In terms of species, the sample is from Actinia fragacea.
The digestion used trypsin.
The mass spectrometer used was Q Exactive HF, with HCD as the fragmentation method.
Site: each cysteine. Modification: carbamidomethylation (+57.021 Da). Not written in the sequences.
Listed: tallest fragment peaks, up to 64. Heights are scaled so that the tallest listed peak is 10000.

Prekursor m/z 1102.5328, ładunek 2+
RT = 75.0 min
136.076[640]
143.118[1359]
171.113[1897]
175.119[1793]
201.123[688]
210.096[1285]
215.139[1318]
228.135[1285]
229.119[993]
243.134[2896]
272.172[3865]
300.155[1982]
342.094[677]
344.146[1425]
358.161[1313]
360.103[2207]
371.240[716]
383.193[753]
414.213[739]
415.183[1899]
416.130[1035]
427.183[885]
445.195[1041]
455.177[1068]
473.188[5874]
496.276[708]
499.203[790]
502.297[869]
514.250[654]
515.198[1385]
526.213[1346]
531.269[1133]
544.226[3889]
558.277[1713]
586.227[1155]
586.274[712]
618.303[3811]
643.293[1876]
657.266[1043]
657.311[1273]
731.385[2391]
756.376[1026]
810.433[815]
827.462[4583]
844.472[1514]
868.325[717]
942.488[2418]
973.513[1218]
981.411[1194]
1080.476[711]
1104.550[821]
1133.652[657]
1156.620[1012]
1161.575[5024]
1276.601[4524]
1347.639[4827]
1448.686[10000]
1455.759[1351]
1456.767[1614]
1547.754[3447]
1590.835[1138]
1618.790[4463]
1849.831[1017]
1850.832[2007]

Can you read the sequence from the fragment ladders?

Neutral mass 2203.051 Da (precursor m/z 1102.5328, 2+).

y fragments, read from the C-terminus, starting with one water and one proton (19.018):
y1 175.119: +156.101 = R
y2 272.172: +97.053 = P
y3 371.240: +99.068 = V
y4 531.269: +160.029 = C(+57.02)
y5 618.303: +87.034 = S
y6 731.385: +113.082 = L/I
y7 844.472: +113.087 = L/I
y8 973.513: +129.041 = E
y9 1104.550: +131.037 = M
y10 1161.575: +57.025 = G
y11 1276.601: +115.026 = D
y12 1347.639: +71.038 = A
y13 1448.686: +101.047 = T
y14 1547.754: +99.068 = V
y15 1618.790: +71.036 = A
Intact peptide (MH+) less the final y ion: 585.27 = an unresolved gap

The b-ion series, read from the N-terminus, with a start of 1.007 (one proton):
b2 243.134: +242.127 = a gap (could be E + L/I, or K + N, in either order)
b3 358.161: +115.027 = D
b4 473.188: +115.027 = D
b5 586.274: +113.086 = L/I
b6 657.311: +71.037 = A
b7 756.376: +99.065 = V

So far the sequence reads (242.127 Da)DDLAVTADGMELLSCVPR, with masses in place of the unread parts. Leu and Ile weigh the same, so both are written L.

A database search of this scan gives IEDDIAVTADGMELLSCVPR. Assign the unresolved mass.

The gap of 242.127 is IE, calculated 242.127.
Whole peptide: calculated 2203.050 Da, measured 2203.051.

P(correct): 99%
Matched peaks: y13 = 1448.686, b4 = 473.188, y10 = 1161.575, y12 = 1347.639, y11 = 1276.601, y15 = 1618.790, y2 = 272.172, y5 = 618.303, y14 = 1547.754, b2 = 243.134, y6 = 731.385, internal-EDD = 360.103, internal-DIA = 300.155, internal-DDIA = 415.183, internal-AV = 171.113, y1 = 175.119, a5 = 558.277, y7 = 844.472, internal-DDI = 344.146, internal-AV-CO = 143.118, a2 = 215.139, b3 = 358.161, b6 = 657.311, y8 = 973.513, y4 = 531.269, b4-H2O = 455.177, a4 = 445.195, b7 = 756.376, internal-DI = 229.119, y9 = 1104.550, y3 = 371.240, b5 = 586.274, internal-VT = 201.123, internal-EDD-H2O = 342.094